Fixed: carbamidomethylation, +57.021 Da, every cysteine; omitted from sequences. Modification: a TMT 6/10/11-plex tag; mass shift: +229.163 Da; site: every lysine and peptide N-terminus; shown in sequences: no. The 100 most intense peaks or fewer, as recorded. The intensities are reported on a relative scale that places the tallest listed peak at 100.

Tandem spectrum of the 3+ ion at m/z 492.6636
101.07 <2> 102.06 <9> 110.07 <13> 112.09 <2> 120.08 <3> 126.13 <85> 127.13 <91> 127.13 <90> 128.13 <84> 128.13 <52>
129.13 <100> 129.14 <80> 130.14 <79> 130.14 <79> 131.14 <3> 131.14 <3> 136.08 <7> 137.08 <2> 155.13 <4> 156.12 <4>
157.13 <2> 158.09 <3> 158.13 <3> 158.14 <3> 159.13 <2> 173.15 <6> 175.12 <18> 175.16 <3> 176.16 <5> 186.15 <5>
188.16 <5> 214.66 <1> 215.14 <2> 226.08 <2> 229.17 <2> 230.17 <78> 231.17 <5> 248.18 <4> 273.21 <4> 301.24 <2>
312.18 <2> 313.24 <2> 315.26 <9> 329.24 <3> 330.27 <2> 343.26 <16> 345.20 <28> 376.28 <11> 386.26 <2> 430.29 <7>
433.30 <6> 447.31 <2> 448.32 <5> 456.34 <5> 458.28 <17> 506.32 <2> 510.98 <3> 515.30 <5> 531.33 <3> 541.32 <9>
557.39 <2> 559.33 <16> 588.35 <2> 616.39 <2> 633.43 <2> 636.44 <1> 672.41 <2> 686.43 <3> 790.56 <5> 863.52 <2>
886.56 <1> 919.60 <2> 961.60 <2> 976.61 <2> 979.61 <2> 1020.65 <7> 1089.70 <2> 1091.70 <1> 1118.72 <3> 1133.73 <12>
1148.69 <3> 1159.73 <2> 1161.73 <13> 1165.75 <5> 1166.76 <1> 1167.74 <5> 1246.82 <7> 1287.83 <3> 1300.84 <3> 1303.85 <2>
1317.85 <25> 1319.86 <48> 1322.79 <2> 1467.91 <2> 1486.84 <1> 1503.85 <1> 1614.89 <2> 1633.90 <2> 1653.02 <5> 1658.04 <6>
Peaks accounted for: 102.06 -> immonium E; 126.13 -> reporter ion; 127.13 -> reporter ion; 127.13 -> reporter ion; 128.13 -> reporter ion; 128.13 -> reporter ion; 129.13 -> reporter ion; 129.14 -> reporter ion; 130.14 -> reporter ion; 130.14 -> reporter ion; 131.14 -> reporter ion; 131.14 -> reporter ion; 230.17 -> tag ion; 231.17 -> tag ion isotope; 315.26 -> a1; 343.26 -> b1; 376.28 -> y1; 433.30 -> y2; 456.34 -> b2; 557.39 -> b3; 686.43 -> b4; 790.56 -> y3; 919.60 -> y4; 1020.65 -> y5; 1133.73 -> y6
Suggested sequence: LLTEKGK, highly likely, 90%
Modified residues: only the fixed ones; Formula: C59[13C]12H125N12[15N]3O17; Monoisotopic mass: 1474.9691 Da; Intensity explained: 71%; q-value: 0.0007; Source protein: Tyrosine-protein phosphatase non-receptor type 11 (PTPN11, Q06124); Protein's organism: Homo sapiens; Neutral mass: 1474.969 Da

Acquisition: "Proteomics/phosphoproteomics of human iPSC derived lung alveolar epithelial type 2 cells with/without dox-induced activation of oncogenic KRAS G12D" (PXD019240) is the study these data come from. The analysed material came from Homo sapiens. Conditions of this sample: strain: iPSC line with NKX2-1 GFP and SFTPC tdTomato reporters; material: iPSC-derived alveolar epithelial type 2 cells; genotype: doxycycline-inducible KRAS G12D in AAVS1; extract: whole proteome; tmt mix: doxycycline vs vehicle. Proteins were subjected to digestion with trypsin. These spectra were measured on Q Exactive HF-X. Charge deconvolution was applied to those fragments whose charge was readable.